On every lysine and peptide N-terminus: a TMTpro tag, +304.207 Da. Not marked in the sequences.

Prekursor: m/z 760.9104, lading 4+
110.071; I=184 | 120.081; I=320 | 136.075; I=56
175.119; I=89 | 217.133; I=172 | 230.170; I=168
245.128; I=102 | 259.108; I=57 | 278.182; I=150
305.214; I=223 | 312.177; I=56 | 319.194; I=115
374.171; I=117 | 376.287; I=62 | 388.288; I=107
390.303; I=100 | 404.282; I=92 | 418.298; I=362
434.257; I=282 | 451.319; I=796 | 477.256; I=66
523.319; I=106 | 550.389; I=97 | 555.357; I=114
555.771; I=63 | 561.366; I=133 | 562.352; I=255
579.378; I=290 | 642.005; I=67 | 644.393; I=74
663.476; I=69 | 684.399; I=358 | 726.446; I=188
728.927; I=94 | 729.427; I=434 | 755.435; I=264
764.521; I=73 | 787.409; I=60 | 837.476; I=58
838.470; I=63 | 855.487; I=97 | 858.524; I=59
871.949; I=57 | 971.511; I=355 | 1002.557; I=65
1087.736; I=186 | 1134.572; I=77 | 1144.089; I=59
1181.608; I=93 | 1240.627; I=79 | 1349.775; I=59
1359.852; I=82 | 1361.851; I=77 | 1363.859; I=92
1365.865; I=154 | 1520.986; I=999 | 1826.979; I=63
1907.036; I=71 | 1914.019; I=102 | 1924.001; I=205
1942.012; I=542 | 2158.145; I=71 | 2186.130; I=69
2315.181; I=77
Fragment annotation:
| m/z | ion |
|---|---|
| 451.319 | y1 +K |
| 579.378 | y2 +Q |
| 726.446 | y3 +F |
| 855.487 | y4 +E |
| 1002.557 | y5 +F |
| 1907.036 | y13 |
| 418.298 | b1 +L |
| 555.357 | b2 +H |
| 278.182 | b2^2 |
| 684.399 | b3 +E |
| 755.435 | b4 +A |
| 971.511 | b6 +TD |
| 1134.572 | b7 +Y |
| 787.409 | b10^2 +PWR |
| 1942.012 | b14 |
| 2186.130 | b16 +PF |
| 2315.181 | b17 +E |
| 561.366 | y2-H2O |
| 562.352 | y2-NH3 |
| 837.476 | y4-H2O |
| 838.470 | b5-H2O |
| 477.256 | b6-H2O^2 |
| 1924.001 | b14-H2O |
| 390.303 | a1 |
| 1914.019 | a14 |
| 2158.145 | a16 |
| 217.133 | int. PF-CO |
| 245.128 | int. PF |
| 374.171 | int. PFE |
| 110.071 | imm(H) |
| 120.081 | imm(F) |
| 136.075 | imm(Y) |
| 305.214 | tag ion |
Hits:
#1 LHEATDYPWRPALSPFEFQK [very strong]
Chemical formula: C131[13C]14H212N30[15N]4O37
Calculated mass: 3039.6104 Da
Error: +0.7 ppm
Matched intensity: 60%
Bonds covered: 13 of 19
Protein: Laminin subunit gamma-1 (Lamc1, P02468)
Protein positions: 625-644
Measured neutral mass: 3039.612 Da
Order not shown by the fragments: T5-D6, P8-R10, P11-S14

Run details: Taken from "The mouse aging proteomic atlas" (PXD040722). Species of origin: Mus musculus. Recorded for this sample: strain: C57BL/6J; genotype: wild type; mixed in run: ages 6, 15, 24 and 30 months. The proteins were cleaved with trypsin. Mass spectrometer: Orbitrap Fusion Lumos.